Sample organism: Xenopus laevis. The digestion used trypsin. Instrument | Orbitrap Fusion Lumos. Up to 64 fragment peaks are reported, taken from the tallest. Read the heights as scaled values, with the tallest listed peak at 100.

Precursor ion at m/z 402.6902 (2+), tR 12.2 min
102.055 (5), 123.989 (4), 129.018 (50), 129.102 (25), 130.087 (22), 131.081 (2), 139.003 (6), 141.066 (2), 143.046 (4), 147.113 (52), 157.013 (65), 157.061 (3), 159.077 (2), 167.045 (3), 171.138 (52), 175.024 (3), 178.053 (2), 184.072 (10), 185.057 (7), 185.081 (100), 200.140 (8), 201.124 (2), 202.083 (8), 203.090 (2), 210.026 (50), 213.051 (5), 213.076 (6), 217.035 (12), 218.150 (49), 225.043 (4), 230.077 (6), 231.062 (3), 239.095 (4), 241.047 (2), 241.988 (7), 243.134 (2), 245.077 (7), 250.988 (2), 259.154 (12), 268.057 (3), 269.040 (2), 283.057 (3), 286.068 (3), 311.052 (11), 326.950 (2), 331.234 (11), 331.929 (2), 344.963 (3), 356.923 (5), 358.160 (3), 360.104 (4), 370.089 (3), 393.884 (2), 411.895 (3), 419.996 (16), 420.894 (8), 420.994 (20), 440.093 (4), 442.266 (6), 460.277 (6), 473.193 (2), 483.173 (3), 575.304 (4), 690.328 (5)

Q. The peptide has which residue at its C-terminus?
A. K, lysine.

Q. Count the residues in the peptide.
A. 7 residues.

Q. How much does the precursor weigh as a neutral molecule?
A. The m/z less the proton mass (1.00728), all multiplied by 2, is 803.366 Da.

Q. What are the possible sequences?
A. NDDELAK
Reliability: 99%

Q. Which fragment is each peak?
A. 102.055 E immonium, 129.102 y1-H2O, 130.087 y1-NH3, 147.113 y1, 200.140 y2-H2O, 201.124 y2-NH3, 202.083 a2, 213.051 b2-NH3, 218.150 y2, 230.077 b2, 331.234 y3, 358.160 internal-DEL, 360.104 internal-DDE, 442.266 y4-H2O, 460.277 y4, 575.304 y5, 690.328 y6

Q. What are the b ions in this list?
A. b2.

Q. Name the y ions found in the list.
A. y1, y2, y3, y4, y5 and y6.

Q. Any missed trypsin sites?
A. No missed cleavages.

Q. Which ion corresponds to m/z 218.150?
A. m/z 218.150 is due to y2, that is, the last 2 residues (AK), charge 1+.